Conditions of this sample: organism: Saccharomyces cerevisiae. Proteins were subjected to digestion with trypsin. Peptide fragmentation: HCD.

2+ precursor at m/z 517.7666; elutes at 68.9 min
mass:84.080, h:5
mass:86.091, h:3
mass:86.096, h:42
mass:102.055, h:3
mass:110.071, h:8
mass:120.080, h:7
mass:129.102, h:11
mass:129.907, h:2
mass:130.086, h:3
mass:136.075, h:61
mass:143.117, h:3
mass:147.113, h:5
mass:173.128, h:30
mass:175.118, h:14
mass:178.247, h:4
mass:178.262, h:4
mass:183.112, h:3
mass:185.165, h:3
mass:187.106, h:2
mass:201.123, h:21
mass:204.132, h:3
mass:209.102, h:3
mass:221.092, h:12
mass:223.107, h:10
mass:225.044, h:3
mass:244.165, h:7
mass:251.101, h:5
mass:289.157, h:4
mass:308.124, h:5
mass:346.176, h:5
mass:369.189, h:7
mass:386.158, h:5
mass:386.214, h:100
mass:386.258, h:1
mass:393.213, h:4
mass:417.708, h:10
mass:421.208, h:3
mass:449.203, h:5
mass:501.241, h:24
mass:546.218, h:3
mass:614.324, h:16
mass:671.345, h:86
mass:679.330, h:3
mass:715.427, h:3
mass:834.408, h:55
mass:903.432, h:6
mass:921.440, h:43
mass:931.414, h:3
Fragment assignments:
ion	m/z
y1 +R	175.12
y3 +PN	386.21
y4 +D	501.24
y5 +L	614.32
y6 +G	671.35
y7 +Y	834.41
y7++	417.71
y8 +S	921.44
b2 +LS	201.12
b4 +YG	421.21
y3-NH3	369.19
y8-H2O	903.43
b2-H2O	183.11
b3-H2O	346.18
a2	173.13
a4	393.21
internal YG	221.09
internal SY-CO	223.11
internal SY	251.10
internal SYG	308.12
internal YGLD	449.20
imm(L/I)	86.10
imm(Y)	136.08
Candidates, best first:
#1 LSYGLDPNR [high]
Mods: none
Elemental formula: C45H71N13O15
Explained intensity: 85%
Bond coverage: 7 of 8
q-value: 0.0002
Stretches of unproven order: P7-N8